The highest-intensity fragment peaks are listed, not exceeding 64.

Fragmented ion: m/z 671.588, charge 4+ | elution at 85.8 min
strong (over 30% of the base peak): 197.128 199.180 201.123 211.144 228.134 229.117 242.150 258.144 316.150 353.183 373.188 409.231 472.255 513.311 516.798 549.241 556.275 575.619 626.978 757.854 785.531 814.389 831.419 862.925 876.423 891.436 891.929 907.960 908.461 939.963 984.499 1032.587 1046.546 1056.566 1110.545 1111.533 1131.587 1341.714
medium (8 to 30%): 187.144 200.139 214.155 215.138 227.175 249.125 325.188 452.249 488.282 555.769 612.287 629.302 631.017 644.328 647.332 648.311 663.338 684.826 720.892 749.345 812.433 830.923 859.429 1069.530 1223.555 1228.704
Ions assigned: [(513.31, "y4"), (876.42, "y7 +SM[Oxidation]E"), (1110.55, "y9 +PH"), (555.77, "y9^2"), (629.30, "y10^2 +F"), (757.85, "y12^2 +EQ"), (814.39, "y13^2 +L"), (862.93, "y14^2 +P"), (575.62, "y14^3"), (891.44, "y15^2 +G"), (939.96, "y16^2 +P"), (626.98, "y16^3"), (684.83, "y11-NH3^2"), (749.35, "y12-NH3^2"), (830.92, "y14-CH4SO^2"), (907.96, "y16-CH4SO^2"), (373.19, "b4-H2O"), (472.26, "b5-H2O"), (316.15, "internal-SLD"), (556.28, "y9^2 iso1"), (831.42, "y14-CH4SO^2 iso1"), (908.46, "y16-CH4SO^2 iso1")]
What it could be:
1. AAFTVSLDPGPLEQFPHSM[Oxidation]EPQLR, strong
Molecular formula: C120H183N31O37S; Theoretical neutral mass: 2682.3112 Da; Backbone bonds with an ion: 9 of 23; Protein match: mRNA turnover protein 4 homolog (MRTO4, Q9UKD2); Position in protein: 131-154; Neutral mass: 2682.323 Da; Order not fixed by the main ion series: A1-D8, E13-Q14, P16-H17, S18-E20, P21-R24

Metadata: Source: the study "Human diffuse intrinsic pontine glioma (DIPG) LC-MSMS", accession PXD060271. The specimen is from Homo sapiens. Sample conditions: material: cells; extract: anti-Flag immunoprecipitation. The proteins had been digested by trypsin. Peptides were fragmented with HCD and the spectra were recorded on Q Exactive HF.